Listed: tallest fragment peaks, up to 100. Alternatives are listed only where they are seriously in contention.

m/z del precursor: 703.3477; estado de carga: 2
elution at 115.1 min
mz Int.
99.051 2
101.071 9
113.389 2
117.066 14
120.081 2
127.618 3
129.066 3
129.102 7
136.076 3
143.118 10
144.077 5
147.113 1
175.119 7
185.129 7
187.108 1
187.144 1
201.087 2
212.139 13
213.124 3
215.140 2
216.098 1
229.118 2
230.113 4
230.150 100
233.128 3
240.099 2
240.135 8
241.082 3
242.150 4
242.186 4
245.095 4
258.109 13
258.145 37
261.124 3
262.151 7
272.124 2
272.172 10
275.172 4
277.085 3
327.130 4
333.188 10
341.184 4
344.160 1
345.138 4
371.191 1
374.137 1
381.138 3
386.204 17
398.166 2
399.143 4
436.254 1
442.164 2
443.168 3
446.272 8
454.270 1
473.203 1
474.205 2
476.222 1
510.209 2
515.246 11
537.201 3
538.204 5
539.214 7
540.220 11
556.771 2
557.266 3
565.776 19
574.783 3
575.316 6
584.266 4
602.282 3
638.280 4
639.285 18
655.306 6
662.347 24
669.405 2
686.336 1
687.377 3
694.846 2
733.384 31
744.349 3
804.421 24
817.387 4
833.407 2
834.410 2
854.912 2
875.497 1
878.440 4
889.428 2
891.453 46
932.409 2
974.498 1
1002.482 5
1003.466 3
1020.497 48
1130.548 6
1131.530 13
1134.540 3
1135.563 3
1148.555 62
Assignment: [Carbamidomethyl]-SLQESAASELASR
Assignment confidence: favoured, 65%
Other possibilities: anything else - outside chance, 35%
Precursor neutral mass: 1404.681 Da
Interpreted peaks: y1+ = 175.119, y2+ = 262.151, y3+ = 333.188, y4+ = 446.272, y5+ = 575.316, y6+ = 662.347, y7+ = 733.384, y8+ = 804.421, y9+ = 891.453, y10+ = 1020.497, y11+ = 1148.555, y11++ = 574.783, b2+ = 258.145, b3+ = 386.204, b4+ = 515.246, b5+ = 602.282, b7+ = 744.349, y10-H2O+ = 1002.482, y10-NH3+ = 1003.466, y11-H2O+ = 1130.548, y11-NH3+ = 1131.530, y11-H2O++ = 565.776, b2-H2O+ = 240.135, b5-H2O+ = 584.266, b6-H2O+ = 655.306, a1+ = 117.066, a2+ = 230.150, int. LA = 185.129, int. SAA = 230.113, int. QE-H2O = 240.099, int. LQ = 242.150, int. QE = 258.109, int. QES-H2O = 327.130, int. QES = 345.138, int. LQE = 371.191, immonium Q = 101.071

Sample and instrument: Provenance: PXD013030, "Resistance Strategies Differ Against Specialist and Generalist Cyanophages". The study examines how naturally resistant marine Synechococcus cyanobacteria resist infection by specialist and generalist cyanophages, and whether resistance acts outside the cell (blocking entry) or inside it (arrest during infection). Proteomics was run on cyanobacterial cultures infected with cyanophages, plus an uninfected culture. Protein digestion was performed with trypsin. These are HCD spectra acquired on Q Exactive.